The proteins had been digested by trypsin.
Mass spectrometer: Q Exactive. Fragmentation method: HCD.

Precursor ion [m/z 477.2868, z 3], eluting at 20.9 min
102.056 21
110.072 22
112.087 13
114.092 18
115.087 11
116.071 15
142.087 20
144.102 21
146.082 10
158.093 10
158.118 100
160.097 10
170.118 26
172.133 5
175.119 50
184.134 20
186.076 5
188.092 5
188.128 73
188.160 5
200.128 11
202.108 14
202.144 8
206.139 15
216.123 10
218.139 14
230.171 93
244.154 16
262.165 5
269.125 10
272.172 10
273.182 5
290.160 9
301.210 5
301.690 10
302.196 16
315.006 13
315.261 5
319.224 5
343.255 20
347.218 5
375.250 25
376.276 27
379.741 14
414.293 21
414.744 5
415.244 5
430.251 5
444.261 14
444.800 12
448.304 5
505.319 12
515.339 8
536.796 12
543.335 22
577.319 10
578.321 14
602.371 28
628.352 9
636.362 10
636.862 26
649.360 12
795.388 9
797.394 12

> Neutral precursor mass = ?
(m/z − 1.00728) × 3 = 1428.839 Da.

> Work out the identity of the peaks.
- 376.276: y1 +K(tmt)
- 505.319: y2 +E
- 602.371: y3 +P
- 301.690: y3^2
- 379.741: y4^2 +R
- 444.261: y5^2 +E
- 343.255: b1 +(tmt)-L
- 414.293: b2 +A
- 543.335: b3 +E
- 414.744: b5^2 +ER
- 244.154: y2-H2O^2
- 315.261: a1
- 515.339: a3
- 102.056: immonium E
- 112.087: immonium R-NH3
- 230.171: cleaved tag

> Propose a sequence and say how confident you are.
(tmt)-LAEERPEK(tmt)
Confidence in the match: firm, 99%
Other contenders: -

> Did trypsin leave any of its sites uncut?
It has none.

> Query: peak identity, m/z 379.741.
The peak at m/z 379.741 belongs to y4^2, i.e. the last 4 residues (RPEK), charge 2+.

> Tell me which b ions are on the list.
b1, b2, b3 and b5.

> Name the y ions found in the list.
y1, y2, y3, y4 and y5.